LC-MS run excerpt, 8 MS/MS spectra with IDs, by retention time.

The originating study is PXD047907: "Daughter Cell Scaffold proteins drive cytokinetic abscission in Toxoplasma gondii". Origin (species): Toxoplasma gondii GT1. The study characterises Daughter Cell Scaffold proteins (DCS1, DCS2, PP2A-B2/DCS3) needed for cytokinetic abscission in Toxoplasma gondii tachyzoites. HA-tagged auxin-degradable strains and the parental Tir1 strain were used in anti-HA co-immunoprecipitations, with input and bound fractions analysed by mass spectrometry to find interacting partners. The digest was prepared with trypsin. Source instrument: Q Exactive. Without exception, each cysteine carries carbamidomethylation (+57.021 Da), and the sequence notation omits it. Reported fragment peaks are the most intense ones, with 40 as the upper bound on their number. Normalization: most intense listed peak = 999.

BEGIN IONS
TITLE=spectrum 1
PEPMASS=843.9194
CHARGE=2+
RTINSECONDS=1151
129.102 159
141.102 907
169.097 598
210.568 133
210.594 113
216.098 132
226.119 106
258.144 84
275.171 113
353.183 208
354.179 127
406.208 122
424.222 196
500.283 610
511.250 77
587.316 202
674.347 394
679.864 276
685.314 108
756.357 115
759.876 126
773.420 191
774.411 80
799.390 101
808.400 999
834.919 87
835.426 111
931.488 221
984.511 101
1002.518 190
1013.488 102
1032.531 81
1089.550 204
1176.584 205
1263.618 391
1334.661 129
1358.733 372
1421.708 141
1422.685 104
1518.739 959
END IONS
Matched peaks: 275.171 = y2, 500.283 = y4, 587.316 = y5, 674.347 = y6, 773.420 = y7, 931.488 = y9, 1002.518 = y10, 1089.550 = y11, 1176.584 = y12, 1263.618 = y13, 1334.661 = y14, 1421.708 = y15, 1518.739 = y16, 759.876 = y16^2+, 808.400 = y17^2+, 169.097 = b2, 353.183 = b4, 424.222 = b5, 511.250 = b6, 685.314 = b8, 756.357 = b9, 1013.488 = b12, 129.102 = y1-H2O, 258.144 = y2-NH3, 984.511 = y10-H2O, 799.390 = y17-H2O^2+, 406.208 = b5-H2O, 141.102 = a2, 834.919 = precursor-H2O^2+, 226.119 = internal PQ, 354.179 = internal PQQ, 835.426 = precursor-H2O^2+ iso1
Likeliest peptide: APPSASSSASAVSSPQQK (99%)
Modified residues: none; Organism: Toxoplasma gondii

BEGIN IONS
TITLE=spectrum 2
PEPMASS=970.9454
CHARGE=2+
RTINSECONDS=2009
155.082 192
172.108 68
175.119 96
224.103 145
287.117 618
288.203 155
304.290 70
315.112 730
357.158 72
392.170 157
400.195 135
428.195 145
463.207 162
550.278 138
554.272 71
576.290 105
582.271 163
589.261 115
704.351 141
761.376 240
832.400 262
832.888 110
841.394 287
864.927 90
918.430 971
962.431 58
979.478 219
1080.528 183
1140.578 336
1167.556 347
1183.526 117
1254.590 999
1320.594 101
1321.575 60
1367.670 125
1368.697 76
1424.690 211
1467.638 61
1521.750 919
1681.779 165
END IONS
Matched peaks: 175.119 = y1, 288.203 = y2, 1183.526 = y10, 1320.594 = y11, 1467.638 = y12, 357.158 = b3-H2O, 962.431 = precursor-NH3^2+
Likeliest peptide: CLTVFHADTEYNSDIR (90%)
Modified residues: only the fixed ones; Organism: Toxoplasma gondii

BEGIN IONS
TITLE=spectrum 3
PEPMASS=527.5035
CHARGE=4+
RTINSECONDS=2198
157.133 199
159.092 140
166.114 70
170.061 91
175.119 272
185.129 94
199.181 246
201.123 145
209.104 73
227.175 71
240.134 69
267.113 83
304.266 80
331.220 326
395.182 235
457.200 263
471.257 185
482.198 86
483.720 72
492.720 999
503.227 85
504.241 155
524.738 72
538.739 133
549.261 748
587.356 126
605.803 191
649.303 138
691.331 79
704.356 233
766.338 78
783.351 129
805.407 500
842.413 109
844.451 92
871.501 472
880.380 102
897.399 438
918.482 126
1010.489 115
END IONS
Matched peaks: 175.119 = y1, 331.220 = y2, 166.114 = y2^2+, 457.200 = y7^2+, 492.720 = y8^2+, 549.261 = y9^2+, 605.803 = y10^2+, 691.331 = y12^2+, 395.182 = b3, 783.351 = b7, 897.399 = b8, 1010.489 = b9, 649.303 = y5-NH3, 880.380 = b8-NH3, 157.133 = internal LA-CO, 185.129 = internal LA, 199.181 = internal LL-CO, 209.104 = internal AH, 227.175 = internal LL, 503.227 = internal PSFGN, 159.092 = immonium W
Likeliest peptide: WAHPSFGNLLASCGYDRR (99%)
Modified residues: only the fixed ones; Organism: Toxoplasma gondii

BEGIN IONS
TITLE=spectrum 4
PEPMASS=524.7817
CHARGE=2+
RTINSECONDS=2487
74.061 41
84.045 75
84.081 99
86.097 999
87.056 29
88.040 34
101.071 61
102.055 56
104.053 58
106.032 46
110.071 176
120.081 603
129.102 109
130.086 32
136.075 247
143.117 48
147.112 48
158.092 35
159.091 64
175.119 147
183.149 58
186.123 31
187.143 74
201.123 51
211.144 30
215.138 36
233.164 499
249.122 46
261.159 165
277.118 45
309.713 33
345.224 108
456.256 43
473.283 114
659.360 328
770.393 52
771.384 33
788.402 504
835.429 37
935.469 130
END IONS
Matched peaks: 175.119 = y1, 345.224 = y3, 473.283 = y4, 659.360 = y5, 788.402 = y6, 935.469 = y7, 261.159 = b2, 158.092 = y1-NH3, 456.256 = y4-NH3, 770.393 = y6-H2O, 233.164 = a2, 249.122 = internal FE-CO, 277.118 = internal FE, 84.045 = immonium E-H2O, 86.097 = immonium L/I, 101.071 = immonium Q, 102.055 = immonium E, 120.081 = immonium F, 159.091 = immonium W
Likeliest peptide: LFEWQGIR (99%)
Modified residues: none; Organism: Toxoplasma gondii

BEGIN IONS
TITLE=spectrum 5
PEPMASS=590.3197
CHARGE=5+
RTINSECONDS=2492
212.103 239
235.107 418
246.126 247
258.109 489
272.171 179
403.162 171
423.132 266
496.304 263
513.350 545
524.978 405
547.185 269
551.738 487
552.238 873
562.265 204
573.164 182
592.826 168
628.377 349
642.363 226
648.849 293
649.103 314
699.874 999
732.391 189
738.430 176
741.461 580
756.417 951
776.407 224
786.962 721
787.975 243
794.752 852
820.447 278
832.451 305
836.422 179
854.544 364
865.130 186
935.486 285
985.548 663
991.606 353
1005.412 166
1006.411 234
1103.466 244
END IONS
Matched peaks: 272.171 = y2, 513.350 = y4, 628.377 = y5, 741.461 = y6, 854.544 = y7, 991.606 = y8, 496.304 = y8^2+, 738.430 = y13^2+, 786.962 = y14^2+, 524.978 = y14^3+, 985.548 = y17^2+, 794.752 = y21^3+, 832.451 = y22^3+, 212.103 = internal GGP
Likeliest peptide: LGAGGPLGMSHPYHPGSNLLHLLDKLPR (90%)
Modified residues: none; Organism: Toxoplasma gondii

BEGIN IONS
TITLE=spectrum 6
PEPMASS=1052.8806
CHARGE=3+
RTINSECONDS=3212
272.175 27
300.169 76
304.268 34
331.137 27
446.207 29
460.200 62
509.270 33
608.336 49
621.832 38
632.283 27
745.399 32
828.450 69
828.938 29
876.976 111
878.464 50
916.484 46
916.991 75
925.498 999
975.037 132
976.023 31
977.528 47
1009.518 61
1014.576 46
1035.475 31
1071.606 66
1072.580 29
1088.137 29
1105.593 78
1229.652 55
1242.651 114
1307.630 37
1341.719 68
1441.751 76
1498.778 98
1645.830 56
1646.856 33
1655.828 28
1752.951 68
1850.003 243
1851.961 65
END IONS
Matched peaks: 878.464 = y7, 977.528 = y8, 1105.593 = y9, 1242.651 = y10, 621.832 = y10^2+, 1341.719 = y11, 828.450 = y15^2+, 1752.951 = y16, 876.976 = y16^2+, 1850.003 = y17, 925.498 = y17^2+, 975.037 = y18^2+, 1088.137 = y20^2+, 331.137 = b3, 1307.630 = b12, 1645.830 = b16, 916.484 = y17-H2O^2+, 916.991 = y17-NH3^2+, 632.283 = b6-H2O, 446.207 = internal SNML, 509.270 = internal PPGSGI
Likeliest peptide: WGSTAFSNMLIVPPGSGIVHQVNLEYLAR (90%)
Modified residues: none; Organism: Toxoplasma gondii

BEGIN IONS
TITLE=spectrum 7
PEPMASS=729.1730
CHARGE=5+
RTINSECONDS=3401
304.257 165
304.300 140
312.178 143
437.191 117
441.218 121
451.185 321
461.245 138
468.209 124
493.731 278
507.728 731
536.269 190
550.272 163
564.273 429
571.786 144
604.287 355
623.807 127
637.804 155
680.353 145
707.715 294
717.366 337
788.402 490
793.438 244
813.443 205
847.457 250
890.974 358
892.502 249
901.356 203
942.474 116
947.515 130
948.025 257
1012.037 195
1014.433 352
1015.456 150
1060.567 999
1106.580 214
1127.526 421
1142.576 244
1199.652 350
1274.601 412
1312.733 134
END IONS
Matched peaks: 312.178 = y2, 441.218 = y3, 604.287 = y4, 717.366 = y5, 788.402 = y6, 1199.652 = y10, 1312.733 = y11, 847.457 = y14^2+, 890.974 = y15^2+, 947.515 = y16^2+, 1012.037 = y17^2+, 1060.567 = y18^2+, 680.353 = internal PFHIGQ, 948.025 = y16^2+ iso1
Likeliest peptide: TFPGDRPSCMLLFPEISPFHIGQLLALYEHR (90%)
Modified residues: only the fixed ones; Organism: Toxoplasma gondii

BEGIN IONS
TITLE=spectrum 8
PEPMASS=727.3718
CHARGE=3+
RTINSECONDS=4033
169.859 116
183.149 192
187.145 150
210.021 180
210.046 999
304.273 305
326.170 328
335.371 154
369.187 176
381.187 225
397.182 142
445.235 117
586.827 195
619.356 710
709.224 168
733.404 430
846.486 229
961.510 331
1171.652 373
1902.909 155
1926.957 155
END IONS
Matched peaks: 619.356 = y5, 733.404 = y6, 846.486 = y7, 961.510 = y8, 1171.652 = y10, 326.170 = internal PLD
Likeliest peptide: DGTDFNVLFPLDINPFTVR (90%)
Modified residues: none; Organism: Toxoplasma gondii